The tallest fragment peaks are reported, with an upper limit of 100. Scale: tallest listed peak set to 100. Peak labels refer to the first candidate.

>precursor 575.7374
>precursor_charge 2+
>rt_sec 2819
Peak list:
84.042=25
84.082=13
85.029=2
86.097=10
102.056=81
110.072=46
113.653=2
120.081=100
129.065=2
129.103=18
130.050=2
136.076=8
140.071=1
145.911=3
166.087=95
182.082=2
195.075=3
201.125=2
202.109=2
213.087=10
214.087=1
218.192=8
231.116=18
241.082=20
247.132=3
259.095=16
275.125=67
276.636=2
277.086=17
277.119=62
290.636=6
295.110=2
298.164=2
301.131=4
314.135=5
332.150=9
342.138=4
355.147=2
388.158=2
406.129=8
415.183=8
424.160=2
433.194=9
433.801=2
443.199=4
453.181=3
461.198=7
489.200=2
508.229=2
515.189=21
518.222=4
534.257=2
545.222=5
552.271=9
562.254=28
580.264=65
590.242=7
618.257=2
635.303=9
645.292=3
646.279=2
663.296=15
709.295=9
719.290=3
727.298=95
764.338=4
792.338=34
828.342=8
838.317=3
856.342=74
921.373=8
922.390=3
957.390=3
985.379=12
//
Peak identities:
ion	m/z
y1 +F	166.087
b2 +HH	275.125
b3 +G	332.150
b4 +T	433.194
b5 +F	580.264
b5(2+)	290.636
b6 +M[Oxidation]	727.298
b7 +E	856.342
b8 +E	985.379
y2-H2O	277.119
b3-H2O	314.135
b4-H2O	415.183
b5-H2O	562.254
b6-CH4SO	663.296
b6-H2O	709.295
b6-H2O(2+)	355.147
b7-CH4SO	792.338
a2	247.132
a5	552.271
a7	828.342
a8	957.390
EE-H2O internal	241.082
EE internal	259.095
M[Oxidation]E internal	277.086
FM[Oxidation] internal	295.110
M[Oxidation]EE internal	406.129
GTFM[Oxidation] internal	453.181
immonium E	102.056
immonium H	110.072
immonium F	120.081
Plausible peptides:
#1 HHGTFM[Oxidation]EEF: 0.99
Mods: oxidation on M6
Chemical formula: C51H67N13O16S
Calculated monoisotopic mass: 1149.4549 Da
Mass error: +4.6 ppm
Intensity explained: 79%
Bonds covered: 7 of 8
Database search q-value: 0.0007
Taxon: Homo sapiens
Order not fixed by the main ion series: none

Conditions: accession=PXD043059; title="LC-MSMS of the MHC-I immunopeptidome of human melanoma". The sample was obtained from Homo sapiens. Conditions of this sample: extract: MHC class I immunoprecipitated peptides. Digestion enzyme: none used. The mass spectrometer was orbitrap.